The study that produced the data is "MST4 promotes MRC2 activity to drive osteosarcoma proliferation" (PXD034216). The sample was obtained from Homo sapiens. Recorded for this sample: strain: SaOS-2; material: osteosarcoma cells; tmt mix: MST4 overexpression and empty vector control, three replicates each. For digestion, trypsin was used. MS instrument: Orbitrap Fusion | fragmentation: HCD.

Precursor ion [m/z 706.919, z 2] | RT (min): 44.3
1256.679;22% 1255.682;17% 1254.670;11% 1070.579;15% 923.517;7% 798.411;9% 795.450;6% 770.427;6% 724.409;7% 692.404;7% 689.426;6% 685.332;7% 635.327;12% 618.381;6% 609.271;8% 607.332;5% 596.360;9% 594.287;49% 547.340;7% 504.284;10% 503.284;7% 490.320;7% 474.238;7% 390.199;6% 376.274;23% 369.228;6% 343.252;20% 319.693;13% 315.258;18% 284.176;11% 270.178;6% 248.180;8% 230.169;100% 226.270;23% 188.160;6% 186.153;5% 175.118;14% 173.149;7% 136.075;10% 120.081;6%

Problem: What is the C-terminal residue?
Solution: K = lysine.

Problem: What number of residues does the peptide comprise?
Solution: 10 residues.

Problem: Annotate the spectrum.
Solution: 376.27 -> y_1 | 596.36 -> y_3 | 724.41 -> y_5 | 795.45 -> y_6 | 923.52 -> y_8 | 1070.58 -> y_9 | 343.25 -> b_1 | 490.32 -> b_2 | 547.34 -> b_3 | 618.38 -> b_4 | 689.43 -> b_5 | 315.26 -> a_1 | 120.08 -> immonium F | 136.08 -> immonium Y | 230.17 -> cleaved tag

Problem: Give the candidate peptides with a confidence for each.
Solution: (tmt)-IFGAAGAGYK(tmt)
Confidence: 99%

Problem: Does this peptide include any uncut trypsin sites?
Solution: No.

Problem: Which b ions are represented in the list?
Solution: b1, b2, b3, b4 and b5.